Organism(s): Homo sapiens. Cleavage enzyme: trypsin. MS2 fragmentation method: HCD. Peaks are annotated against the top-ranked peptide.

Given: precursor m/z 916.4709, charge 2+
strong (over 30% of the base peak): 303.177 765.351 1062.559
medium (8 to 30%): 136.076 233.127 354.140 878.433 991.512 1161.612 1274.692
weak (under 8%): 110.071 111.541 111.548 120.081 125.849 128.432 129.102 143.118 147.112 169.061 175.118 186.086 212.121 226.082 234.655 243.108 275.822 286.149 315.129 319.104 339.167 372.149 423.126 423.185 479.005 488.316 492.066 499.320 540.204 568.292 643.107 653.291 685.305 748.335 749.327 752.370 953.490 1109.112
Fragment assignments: 765.35 -> y6, 303.18 -> y2, 1062.56 -> y9, 878.43 -> y7, 1161.61 -> y10, 991.51 -> y8, 136.08 -> imm Y, 1274.69 -> y11, 354.14 -> internal-QEN-H2O, 175.12 -> y1, 748.34 -> y6-NH3, 540.20 -> b5-NH3, 243.11 -> internal-NQ, 186.09 -> b2, 653.29 -> b6-NH3, 953.49 -> b9, 372.15 -> internal-QEN, 315.13 -> b3, 286.15 -> y2-NH3, 169.06 -> b2-NH3
Match: GQENQLVALIPYSDQR with an M+1 precursor - 90%
Modified residues: none
Molecular formula: C79H127N23O27
Theoretical neutral mass: 1829.9272 Da
Explained intensity: 79%
Organism: Homo sapiens
Precursor neutral mass: 1830.927 Da (M+1 peak)
Stretches of unproven order: G1-Q2, N4-Q5, P11-D14